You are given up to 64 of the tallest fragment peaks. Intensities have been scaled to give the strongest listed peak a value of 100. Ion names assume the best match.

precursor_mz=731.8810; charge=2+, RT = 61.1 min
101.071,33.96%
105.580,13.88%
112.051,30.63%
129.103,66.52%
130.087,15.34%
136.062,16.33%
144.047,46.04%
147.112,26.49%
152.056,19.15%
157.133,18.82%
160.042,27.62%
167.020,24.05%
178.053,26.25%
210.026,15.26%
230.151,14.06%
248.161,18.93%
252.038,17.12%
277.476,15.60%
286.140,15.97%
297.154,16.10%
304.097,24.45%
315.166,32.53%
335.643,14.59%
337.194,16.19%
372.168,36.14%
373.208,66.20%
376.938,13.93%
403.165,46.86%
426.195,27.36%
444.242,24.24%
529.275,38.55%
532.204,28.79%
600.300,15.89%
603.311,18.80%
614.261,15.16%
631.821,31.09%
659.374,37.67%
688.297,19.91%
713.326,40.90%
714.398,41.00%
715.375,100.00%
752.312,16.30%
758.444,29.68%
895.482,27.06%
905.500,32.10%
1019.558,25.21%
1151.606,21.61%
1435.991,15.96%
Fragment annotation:
mz,ion
129.103,y1-H2O
130.087,y1-NH3
147.112,y1
297.154,b3-H2O
315.166,b3
373.208,y3
426.195,b4-H2O
444.242,y4
631.821,y11^2+
659.374,y6
688.297,b6-NH3
758.444,y7
905.500,y8
1019.558,y9
Rank 1: LSNENFVSKAPEK - almost certain
Mods: none; Chemical formula: C64H103N17O22; Calculated mass: 1461.7464 Da; Precursor error: +0.7 ppm; Intensity explained: 34%; Cleavages seen: 9 of 12; Protein: Valine--tRNA ligase (valS, Q931Q1); Protein positions: 836-848; Neutral mass: 1461.747 Da; Order not shown by the fragments: L1-S2, S8-K9, P11-E12

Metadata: Derived from Staphylococcus aureus. Recorded for this sample: material: cytoplasmic proteins; method: label-free nanoLC-MS/MS. The proteins were cleaved with trypsin.